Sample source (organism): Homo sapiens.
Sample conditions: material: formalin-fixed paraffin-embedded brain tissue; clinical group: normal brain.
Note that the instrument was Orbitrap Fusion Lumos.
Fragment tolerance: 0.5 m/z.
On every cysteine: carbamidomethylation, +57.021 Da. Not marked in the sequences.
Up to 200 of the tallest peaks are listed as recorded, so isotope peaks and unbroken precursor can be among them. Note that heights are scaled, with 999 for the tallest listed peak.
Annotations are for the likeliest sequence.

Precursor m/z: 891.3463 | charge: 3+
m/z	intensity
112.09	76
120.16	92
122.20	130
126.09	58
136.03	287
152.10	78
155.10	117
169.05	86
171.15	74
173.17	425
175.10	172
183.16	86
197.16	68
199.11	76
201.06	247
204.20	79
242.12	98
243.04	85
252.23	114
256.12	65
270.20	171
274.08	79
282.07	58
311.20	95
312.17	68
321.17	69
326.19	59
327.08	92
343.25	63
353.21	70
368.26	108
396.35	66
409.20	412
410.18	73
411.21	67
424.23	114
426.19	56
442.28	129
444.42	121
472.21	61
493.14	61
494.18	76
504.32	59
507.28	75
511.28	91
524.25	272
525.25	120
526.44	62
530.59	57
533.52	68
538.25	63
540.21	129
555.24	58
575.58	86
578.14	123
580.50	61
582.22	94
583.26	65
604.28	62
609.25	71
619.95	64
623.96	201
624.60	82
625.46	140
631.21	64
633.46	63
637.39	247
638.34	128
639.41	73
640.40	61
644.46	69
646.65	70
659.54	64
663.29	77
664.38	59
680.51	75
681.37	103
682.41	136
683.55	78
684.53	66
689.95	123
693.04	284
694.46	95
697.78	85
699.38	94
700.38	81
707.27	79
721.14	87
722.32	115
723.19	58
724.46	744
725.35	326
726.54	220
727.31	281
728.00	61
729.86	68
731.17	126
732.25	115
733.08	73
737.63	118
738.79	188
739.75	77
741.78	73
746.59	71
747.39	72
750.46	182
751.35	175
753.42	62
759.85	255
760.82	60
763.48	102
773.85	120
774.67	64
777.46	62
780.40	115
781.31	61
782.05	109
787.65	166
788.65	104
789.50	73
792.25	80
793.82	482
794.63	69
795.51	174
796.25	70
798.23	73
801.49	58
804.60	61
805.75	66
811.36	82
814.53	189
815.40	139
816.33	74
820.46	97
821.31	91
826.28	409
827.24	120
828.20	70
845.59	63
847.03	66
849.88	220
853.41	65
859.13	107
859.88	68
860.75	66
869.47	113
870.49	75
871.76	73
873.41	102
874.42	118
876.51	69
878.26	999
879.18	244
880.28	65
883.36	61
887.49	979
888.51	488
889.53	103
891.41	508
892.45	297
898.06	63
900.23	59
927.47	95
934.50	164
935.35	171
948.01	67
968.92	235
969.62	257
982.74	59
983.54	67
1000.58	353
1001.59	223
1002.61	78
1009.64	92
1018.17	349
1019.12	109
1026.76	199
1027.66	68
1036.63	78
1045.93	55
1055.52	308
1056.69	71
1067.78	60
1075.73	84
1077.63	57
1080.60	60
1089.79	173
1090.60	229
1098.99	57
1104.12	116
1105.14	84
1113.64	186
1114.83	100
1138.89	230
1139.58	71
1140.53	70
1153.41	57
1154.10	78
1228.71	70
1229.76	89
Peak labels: 175.10 y(1), 409.20 y(3), 524.25 y(4), 637.39 y(5), 724.46 y(6), 887.49 y(7), 444.42 y(7)^2+, 1000.58 y(8), 1113.64 y(9), 1228.71 y(10), 693.04 y(11)^2+, 750.46 y(12)^2+, 201.06 b(2), 540.21 b(5), 707.27 b(6), 780.40 b(13)^2+, 869.47 y(7)-18, 878.26 y(15)-98^2+, 183.16 b(2)-18, 270.20 b(3)-98, 442.28 b(5)-98, 609.25 b(6)-98, 722.32 b(7)-98, 969.62 b(17)-98^2+, 173.17 a(2), 1018.17 y(17)-98^2+ or b(17)^2+, 136.03 imm(Y), 410.18 y(3) 13C, 525.25 y(4) 13C, 638.34 y(5) 13C, 723.19 b(7)-98 13C, 725.35 y(6) 13C, 888.51 y(7) 13C, 1001.59 y(8) 13C, 1114.83 y(9) 13C
Possible sequences:
* AES(ph)GDS(ph)LGS(ph)EDRDLLYSIDAYR: 99%
Modifications: phosphorylation on S3, phosphorylation on S6 and phosphorylation on S9; Chemical formula: C102H161N28O50P3; Precursor error: +1.6 ppm; Bond coverage: 14 of 21; From protein: Anillin (ANLN, Q9NQW6); Neutral mass: 2671.017 Da